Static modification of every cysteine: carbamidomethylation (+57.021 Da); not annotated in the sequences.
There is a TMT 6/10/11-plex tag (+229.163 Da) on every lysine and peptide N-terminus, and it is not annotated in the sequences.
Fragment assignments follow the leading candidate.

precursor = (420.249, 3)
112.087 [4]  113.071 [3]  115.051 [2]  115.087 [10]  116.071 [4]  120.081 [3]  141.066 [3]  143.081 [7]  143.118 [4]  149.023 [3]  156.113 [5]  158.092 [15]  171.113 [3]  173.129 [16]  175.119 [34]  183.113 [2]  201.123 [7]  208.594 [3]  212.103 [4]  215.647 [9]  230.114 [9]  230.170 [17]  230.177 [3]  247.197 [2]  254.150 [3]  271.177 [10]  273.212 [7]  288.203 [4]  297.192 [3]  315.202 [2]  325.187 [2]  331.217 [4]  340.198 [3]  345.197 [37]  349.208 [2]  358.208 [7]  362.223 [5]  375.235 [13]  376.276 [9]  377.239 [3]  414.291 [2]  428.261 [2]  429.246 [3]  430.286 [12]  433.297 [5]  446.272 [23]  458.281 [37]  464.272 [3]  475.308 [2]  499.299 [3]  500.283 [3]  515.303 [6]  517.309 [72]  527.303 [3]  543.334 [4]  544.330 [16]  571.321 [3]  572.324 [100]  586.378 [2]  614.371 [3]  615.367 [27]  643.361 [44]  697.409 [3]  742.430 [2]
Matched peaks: 175.12 [y(1)]; 288.20 [y(2)]; 375.24 [y(3)]; 446.27 [y(4)]; 517.31 [y(5)]; 345.20 [b(1)]; 458.28 [b(2)]; 572.32 [b(3)]; 643.36 [b(4)]; 742.43 [b(5)]; 158.09 [y(1)-NH3]; 271.18 [y(2)-NH3]; 358.21 [y(3)-NH3]; 428.26 [y(4)-H2O]; 429.25 [y(4)-NH3]; 499.30 [y(5)-H2O]; 500.28 [y(5)-NH3]; 430.29 [a(2)]; 544.33 [a(3)]; 615.37 [a(4)]; 115.09 [internal AA-CO]; 143.08 [internal AA]; 143.12 [internal AV-CO]; 171.11 [internal AV]; 173.13 [internal SL-CO]; 183.11 [internal SL-H2O]; 201.12 [internal SL]; 212.10 [internal AAS-H2O]; 230.11 [internal AAS]; 112.09 [imm(R-NH3)]; 230.17 [whole tag]
Top hit: DINAVAASLR
Conf.: secure, 99%
Modifications: only the fixed ones
Molecular formula: C51[13C]4H96N15[15N]O17
Calculated mass: 1257.7244 Da
Bonds covered: 9 of 9
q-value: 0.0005
Species: Homo sapiens
Observed mass: 1257.725 Da
Order not shown by the fragments: none

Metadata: The sample material stems from Homo sapiens. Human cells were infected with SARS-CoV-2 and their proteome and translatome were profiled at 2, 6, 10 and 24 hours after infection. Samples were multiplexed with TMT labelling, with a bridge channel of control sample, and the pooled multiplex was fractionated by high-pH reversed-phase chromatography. Proteins were proteolysed with trypsin. Tandem mass spectra were obtained on Q Exactive HF by means of HCD fragmentation.